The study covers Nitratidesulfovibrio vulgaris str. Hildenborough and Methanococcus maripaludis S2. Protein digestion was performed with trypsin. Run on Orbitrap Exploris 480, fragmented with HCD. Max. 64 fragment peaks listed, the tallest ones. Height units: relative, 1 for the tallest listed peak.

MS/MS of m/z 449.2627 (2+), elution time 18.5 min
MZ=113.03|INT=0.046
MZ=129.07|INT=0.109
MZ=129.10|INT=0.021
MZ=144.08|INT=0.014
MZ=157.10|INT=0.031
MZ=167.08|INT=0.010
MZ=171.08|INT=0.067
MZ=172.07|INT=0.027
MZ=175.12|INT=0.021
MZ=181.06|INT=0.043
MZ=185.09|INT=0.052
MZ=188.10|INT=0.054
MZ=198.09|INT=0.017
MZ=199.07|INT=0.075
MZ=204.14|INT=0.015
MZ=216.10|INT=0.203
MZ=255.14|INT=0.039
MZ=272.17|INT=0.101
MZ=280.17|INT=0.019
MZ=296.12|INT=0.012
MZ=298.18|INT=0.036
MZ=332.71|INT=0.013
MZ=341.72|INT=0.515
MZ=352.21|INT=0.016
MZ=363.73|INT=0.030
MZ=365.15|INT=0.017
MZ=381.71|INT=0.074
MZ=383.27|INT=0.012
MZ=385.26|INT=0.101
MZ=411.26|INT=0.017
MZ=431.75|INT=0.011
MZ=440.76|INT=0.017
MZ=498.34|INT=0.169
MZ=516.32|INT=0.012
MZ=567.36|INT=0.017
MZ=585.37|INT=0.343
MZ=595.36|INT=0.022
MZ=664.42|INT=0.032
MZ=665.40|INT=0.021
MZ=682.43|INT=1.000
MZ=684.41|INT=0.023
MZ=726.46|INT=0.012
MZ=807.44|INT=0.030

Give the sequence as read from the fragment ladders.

Given a precursor m/z of 449.2627 and a charge of 2+, the neutral mass equals 896.511 Da.

y ions read from the C-terminal end; the starting point is water plus a proton (19.018):
y1 175.12: +156.10 = R
y2 272.17: +97.05 = P
y3 385.26: +113.09 = L/I
y4 498.34: +113.08 = L/I
y5 585.37: +87.03 = S
y6 682.43: +97.06 = P
Gap from the last y ion to MH+: 215.09 = a gap that fits N + T, or Q + S (order open)

These steps get as far as (215.09 Da)PSLLPR, leaving the gaps open. Mass does not tell L from I, so L stands for either.

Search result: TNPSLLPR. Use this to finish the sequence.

TN weighs 215.091, for the gap of 215.09.
Its calculated mass is 896.508 Da, and the precursor gives 896.511.

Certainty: high
Ion assignments: y1 +R (175.12), y2 +P (272.17), y3 +L (385.26), y4 +L (498.34), y5 +S (585.37), y6 +P (682.43), y6^2 (341.72), b2 +TN (216.10), y2-NH3 (255.14), y5-H2O (567.36), y6-H2O (664.42), y6-NH3 (665.40), y6-H2O^2 (332.71), b2-H2O (198.09), b2-NH3 (199.07), b3-NH3 (296.12), a2 (188.10), internal PS-CO (157.10), internal PS-H2O (167.08), internal PS (185.09), internal PSL-H2O (280.17), internal PSL (298.18), internal PSLL (411.26)